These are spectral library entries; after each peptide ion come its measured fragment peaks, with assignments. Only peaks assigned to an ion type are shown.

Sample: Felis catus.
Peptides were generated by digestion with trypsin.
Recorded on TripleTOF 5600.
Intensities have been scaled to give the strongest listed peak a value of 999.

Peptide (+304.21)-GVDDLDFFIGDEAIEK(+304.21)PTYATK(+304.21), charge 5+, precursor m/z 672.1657
136.07 115 imm. Y
171.11 94 int IG
173.05 87 int GD
201.09 100 int EA
235.11 136 int YA
263.10 109 int DF
302.10 100 int GDE
305.21 196 tag ion
362.23 337 b(1)
373.13 128 int GDEA
433.31 108 a(2)
451.32 295 y(1)
461.30 271 b(2)
552.36 267 y(2)
562.35 229 int EK(+304.21)
576.33 214 b(3)
623.41 137 y(3)
691.35 813 b(4)
786.46 90 y(4)
804.44 100 b(5)
919.47 999 b(6)
1066.53 406 b(7)
Probability: 0.99

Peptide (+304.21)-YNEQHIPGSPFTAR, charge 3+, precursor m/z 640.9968
110.07 509 imm. H
136.08 54 imm. Y
175.12 88 y(1)
242.12 55 int PGS
245.13 34 int PF
305.21 39 tag ion
328.17 31 int PFT-H2O
346.18 48 int PFT
417.21 32 int PFTA
468.27 196 b(1)
574.30 38 y(5)-NH3
582.32 219 b(2)
591.32 73 y(5)
683.37 44 a(3)
711.36 148 b(3)
735.38 48 y(7)
811.42 88 a(4)
815.41 44 y(8)-NH3
832.43 999 y(8)
839.42 438 b(4)
945.51 58 y(9)
948.48 95 a(5)
976.48 106 b(5)
Probability: 0.99